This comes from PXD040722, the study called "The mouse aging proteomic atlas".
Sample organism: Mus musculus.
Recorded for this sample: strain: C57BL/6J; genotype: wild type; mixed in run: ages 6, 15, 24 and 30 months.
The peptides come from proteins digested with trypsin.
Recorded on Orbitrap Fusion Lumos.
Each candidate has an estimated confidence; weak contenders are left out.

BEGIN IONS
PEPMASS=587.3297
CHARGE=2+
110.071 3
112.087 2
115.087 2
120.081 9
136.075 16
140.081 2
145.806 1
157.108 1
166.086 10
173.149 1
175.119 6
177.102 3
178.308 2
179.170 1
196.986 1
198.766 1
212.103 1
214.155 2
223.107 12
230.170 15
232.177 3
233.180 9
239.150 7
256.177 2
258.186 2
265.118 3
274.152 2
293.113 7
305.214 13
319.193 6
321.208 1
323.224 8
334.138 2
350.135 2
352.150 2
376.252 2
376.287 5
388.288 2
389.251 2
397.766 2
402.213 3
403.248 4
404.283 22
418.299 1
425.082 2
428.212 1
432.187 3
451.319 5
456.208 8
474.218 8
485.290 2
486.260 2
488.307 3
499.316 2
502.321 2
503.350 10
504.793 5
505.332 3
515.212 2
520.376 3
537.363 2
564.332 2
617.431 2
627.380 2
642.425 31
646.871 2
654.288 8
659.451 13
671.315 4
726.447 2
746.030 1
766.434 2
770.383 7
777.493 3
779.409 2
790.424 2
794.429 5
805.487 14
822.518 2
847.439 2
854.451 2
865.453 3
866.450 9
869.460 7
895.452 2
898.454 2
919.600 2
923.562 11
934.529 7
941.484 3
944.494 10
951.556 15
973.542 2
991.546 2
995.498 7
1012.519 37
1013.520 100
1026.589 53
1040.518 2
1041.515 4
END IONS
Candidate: (tmtpro)-VVRYEGF
Confidence: strong, 90%
Other candidates: none close
Modified residues: a TMTpro tag on the N-terminus | Molecular formula: C49[13C]7H85N11[15N]2O14 | Theoretical neutral mass: 1172.6514 Da | Precursor error: -5.6 ppm | Explained intensity: 35% | Bonds covered: 6 of 6 | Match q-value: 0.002 | Neutral mass: 1172.645 Da | Specificity: one end was not made by the enzyme
Ion assignments:
ion	m/z
imm. R-NH3	112.087
imm. F	120.081
imm. Y	136.075
y1	166.086
y2	223.107
cleaved tag	305.214
y3-H2O	334.138
internal YEG	350.135
y3	352.150
a1	376.287
b4-NH3^2	403.248
b1	404.283
b2	503.350
b6^2	504.793
y4	515.212
b3-NH3	642.425
y5-NH3	654.288
b3	659.451
y5	671.315
y6	770.383
b4-NH3	805.487
b4	822.518
a5	923.562
b5-NH3	934.529
b5	951.556
b6-NH3	991.546